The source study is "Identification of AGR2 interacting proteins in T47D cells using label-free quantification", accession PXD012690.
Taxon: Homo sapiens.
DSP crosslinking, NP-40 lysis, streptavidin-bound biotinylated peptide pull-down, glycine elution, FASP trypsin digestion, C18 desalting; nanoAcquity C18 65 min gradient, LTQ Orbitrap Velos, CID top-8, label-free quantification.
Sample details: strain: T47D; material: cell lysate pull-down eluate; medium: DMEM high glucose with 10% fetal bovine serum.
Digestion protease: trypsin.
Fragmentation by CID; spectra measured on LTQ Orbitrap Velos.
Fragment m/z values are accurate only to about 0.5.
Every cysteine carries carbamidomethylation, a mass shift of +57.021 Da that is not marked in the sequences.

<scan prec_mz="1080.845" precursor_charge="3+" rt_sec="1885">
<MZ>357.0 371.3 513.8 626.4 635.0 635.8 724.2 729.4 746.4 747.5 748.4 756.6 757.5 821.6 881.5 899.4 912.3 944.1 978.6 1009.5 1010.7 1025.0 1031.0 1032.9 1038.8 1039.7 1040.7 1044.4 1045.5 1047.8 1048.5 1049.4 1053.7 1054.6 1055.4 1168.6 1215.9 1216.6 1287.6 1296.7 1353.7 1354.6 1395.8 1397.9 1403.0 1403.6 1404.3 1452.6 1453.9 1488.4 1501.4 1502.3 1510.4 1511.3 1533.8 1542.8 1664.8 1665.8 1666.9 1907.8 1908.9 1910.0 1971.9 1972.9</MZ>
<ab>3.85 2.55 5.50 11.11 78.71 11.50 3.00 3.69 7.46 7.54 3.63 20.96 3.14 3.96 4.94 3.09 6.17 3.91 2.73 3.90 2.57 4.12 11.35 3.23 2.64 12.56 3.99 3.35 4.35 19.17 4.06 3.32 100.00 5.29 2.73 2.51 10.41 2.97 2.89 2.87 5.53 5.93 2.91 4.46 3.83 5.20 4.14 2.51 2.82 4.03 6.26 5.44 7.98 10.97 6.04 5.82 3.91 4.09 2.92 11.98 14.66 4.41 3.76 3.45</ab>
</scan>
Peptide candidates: {"RPQYSNPPVQ[Deamidated]GEVM[Oxidation]EGADNQGAGEQGRPVR": "doubtful, 30%", "RPQYSN[Deamidated]PPVQGEVM[Oxidation]EGADNQGAGEQGRPVR": "doubtful, 20%", "RPQ[Deamidated]YSNPPVQGEVM[Oxidation]EGADNQGAGEQGRPVR": "doubtful, 15%"}
The doubt is over which residue is modified.
Fragment annotation (top candidate):
371.3 y3
513.8 y10^2+
635.0 y12^2+
729.4 b6-NH3
746.4 b6
756.6 y15^2+
881.5 y8-NH3
944.1 y18^2+
1009.5 y10-NH3
1010.7 y10-NH3 iso1
1039.7 b9
1040.7 b9 iso1
1168.6 b10
1354.6 b12
1453.9 b13
1542.8 y29^2+